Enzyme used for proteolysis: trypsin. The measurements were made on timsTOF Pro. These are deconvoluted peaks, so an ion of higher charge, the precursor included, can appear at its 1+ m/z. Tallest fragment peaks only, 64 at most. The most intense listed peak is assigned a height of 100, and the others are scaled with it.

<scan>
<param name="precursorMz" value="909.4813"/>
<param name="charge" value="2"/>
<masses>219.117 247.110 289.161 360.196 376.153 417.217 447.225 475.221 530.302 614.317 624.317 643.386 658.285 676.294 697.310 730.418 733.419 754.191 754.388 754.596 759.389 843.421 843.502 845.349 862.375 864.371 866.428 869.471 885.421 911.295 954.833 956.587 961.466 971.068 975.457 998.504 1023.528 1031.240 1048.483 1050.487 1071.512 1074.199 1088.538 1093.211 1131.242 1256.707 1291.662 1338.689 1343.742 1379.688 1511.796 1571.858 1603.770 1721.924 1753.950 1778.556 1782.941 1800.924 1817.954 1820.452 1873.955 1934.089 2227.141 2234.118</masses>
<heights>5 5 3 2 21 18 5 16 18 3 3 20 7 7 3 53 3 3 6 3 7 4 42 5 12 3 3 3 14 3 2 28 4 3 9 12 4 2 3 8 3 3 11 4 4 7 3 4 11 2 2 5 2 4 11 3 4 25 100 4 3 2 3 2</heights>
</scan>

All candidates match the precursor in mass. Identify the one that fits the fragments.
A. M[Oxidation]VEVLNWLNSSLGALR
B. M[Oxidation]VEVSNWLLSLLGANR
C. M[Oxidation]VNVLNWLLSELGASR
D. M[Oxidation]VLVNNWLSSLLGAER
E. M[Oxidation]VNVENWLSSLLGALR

B. b and y ions with a match: 5 for A, 18 for B, 2 for C, 3 for D and 2 for E.

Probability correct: 99%
What each peak is: {"y2": 289.161, "y3": 360.196, "y4": 417.217, "y5": 530.302, "y6": 643.386, "y7": 730.418, "y8": 843.502, "y9": 956.587, "y11": 1256.707, "y12": 1343.742, "y14": 1571.858, "b2": 247.110, "b3": 376.153, "b4": 475.221, "b6": 676.294, "b7": 862.375, "b8": 975.457, "b9": 1088.538, "b6-18": 658.285, "b7-17": 845.349, "b9-17": 1071.512, "b14-18": 1511.796, "a2": 219.117, "a4": 447.225, "prec": 1817.954}